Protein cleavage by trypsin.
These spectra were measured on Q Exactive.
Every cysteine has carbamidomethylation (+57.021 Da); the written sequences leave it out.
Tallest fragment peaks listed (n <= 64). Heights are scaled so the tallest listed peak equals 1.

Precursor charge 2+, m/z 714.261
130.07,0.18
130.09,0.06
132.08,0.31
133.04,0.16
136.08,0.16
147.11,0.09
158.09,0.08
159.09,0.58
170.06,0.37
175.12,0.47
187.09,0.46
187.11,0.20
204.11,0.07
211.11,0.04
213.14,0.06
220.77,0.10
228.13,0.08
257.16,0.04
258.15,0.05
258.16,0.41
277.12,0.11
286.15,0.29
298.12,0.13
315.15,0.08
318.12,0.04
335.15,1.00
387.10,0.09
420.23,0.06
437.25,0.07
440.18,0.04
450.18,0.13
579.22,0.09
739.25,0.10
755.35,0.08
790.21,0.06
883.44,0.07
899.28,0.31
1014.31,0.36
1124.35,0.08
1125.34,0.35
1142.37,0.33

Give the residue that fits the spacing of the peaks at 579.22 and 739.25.
Spacing 160.03 -> cysteine (C) with carbamidomethylation, residue mass 160.03.

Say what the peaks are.
y2 (335.15), imm(W) (159.09), y1 (175.12), a2 (258.16), y7 (1014.31), y8-NH3 (1125.34), y8 (1142.37), y6 (899.28), b2 (286.15), imm(C(cam)) (133.04), y3 (450.18), y5 (739.25), y4 (579.22), int WQ (315.15), y1-NH3 (158.09), y8-H2O (1124.35), y2-NH3 (318.12)

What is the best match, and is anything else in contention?
#1 VWQDCCEDCR	98%

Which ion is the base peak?
m/z 335.15 is labelled y2, which refers to the last 2 residues (CR), charge 1+.

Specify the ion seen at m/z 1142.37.
m/z 1142.37: y8, the last 8 residues (QDCCEDCR), charge 1+.

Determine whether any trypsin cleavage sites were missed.
No missed sites.

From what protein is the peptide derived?
Lactoperoxidase (PXDN, A0A9L0TF86), residues 1362 to 1371.